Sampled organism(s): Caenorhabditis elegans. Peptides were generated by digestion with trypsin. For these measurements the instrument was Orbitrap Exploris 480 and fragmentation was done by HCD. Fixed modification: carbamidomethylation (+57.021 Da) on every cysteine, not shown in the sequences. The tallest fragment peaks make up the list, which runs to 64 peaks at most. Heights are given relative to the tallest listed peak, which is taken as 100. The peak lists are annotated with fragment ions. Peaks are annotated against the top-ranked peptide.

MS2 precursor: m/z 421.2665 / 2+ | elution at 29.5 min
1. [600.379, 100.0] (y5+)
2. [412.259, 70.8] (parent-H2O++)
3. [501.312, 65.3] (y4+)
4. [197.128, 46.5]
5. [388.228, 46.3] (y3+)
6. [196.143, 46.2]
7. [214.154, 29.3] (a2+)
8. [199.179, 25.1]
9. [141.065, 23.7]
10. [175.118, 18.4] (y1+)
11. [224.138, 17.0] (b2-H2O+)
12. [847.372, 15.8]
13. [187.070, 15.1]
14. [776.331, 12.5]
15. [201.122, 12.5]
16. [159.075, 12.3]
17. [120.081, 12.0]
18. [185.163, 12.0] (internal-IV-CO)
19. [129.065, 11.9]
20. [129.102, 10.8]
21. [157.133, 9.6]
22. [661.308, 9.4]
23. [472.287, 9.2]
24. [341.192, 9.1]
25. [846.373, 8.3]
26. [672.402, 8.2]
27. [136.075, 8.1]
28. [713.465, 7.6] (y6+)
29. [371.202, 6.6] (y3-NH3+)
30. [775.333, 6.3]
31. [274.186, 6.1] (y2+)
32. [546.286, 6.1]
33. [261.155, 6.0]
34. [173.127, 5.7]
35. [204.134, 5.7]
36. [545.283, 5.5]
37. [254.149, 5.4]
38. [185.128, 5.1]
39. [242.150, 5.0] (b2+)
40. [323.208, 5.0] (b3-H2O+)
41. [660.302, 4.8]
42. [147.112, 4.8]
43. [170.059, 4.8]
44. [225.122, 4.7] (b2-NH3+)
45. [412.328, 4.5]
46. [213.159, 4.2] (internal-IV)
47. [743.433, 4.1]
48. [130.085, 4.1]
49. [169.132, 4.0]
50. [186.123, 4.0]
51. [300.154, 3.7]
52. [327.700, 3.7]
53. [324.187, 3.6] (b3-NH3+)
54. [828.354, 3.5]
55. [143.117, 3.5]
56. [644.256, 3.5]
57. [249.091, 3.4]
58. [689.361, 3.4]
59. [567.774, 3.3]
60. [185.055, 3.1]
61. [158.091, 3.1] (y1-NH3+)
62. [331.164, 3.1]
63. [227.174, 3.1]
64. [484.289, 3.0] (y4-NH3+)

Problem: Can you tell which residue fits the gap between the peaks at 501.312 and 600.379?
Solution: The distance between the peaks is 99.067, which fits the residue mass of valine (V), 99.068.

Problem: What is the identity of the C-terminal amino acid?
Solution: Arginine, R.

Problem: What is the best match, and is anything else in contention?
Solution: QIVINVR
Chance of being right: 99%

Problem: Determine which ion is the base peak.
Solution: That peak, m/z 600.379, is y5+: the last 5 residues (VINVR), charge 1+.

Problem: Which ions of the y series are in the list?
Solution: y1, y2, y3, y4, y5 and y6.

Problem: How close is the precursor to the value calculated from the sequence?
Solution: The theoretical m/z is 421.2663, which gives an error of +0.4 ppm.